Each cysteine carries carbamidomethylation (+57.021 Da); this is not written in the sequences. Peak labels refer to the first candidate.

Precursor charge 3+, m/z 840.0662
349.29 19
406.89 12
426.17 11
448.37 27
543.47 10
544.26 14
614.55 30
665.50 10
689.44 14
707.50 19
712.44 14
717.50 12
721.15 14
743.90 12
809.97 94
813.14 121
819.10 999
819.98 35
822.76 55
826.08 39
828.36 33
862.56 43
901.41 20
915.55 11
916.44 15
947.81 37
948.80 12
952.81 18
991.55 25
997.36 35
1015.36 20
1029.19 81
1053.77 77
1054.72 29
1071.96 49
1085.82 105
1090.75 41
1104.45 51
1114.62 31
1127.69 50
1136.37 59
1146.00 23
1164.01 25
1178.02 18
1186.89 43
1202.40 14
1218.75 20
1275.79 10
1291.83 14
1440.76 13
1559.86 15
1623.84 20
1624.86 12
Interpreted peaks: 448.37 -> y7++, 614.55 -> y10++, 947.81 -> b16++, 1029.19 -> b17++, 1085.82 -> b18++, 1136.37 -> b19++, 1186.89 -> b20++
Likeliest peptide: M[+15.9949]RVNVTLACTECGDRNYITTK
Estimated confidence: 0.90
Mods: oxidation on M1
Formula: C102H172N32O36S3
Precursor error: -0.3 ppm
Share of listed intensity explained: 15%
Cleavages seen: 7 of 20
Precursor neutral mass: 2517.177 Da
Stretches of unproven order: M1-E11, C12-D14, R15-N16

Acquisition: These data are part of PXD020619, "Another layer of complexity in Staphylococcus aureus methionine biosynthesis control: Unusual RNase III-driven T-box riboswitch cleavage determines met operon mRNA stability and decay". Organism(s): Staphylococcus aureus subsp. aureus str. Newman. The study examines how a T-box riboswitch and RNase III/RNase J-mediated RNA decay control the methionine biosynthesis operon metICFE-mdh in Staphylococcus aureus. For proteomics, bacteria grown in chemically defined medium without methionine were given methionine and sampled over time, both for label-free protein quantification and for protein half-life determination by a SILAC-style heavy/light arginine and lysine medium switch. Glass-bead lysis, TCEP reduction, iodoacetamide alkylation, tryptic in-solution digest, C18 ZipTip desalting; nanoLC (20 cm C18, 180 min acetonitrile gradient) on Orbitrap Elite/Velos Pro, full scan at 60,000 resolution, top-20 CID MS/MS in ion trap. Conditions of this sample: strain: Newman; material: cells; medium: chemically defined medium without methionine; treatment: methionine addition after methionine deprivation; dose: 10 mM methionine. Proteins were cut into peptides with trypsin. Fragment m/z values are accurate only to about 0.5.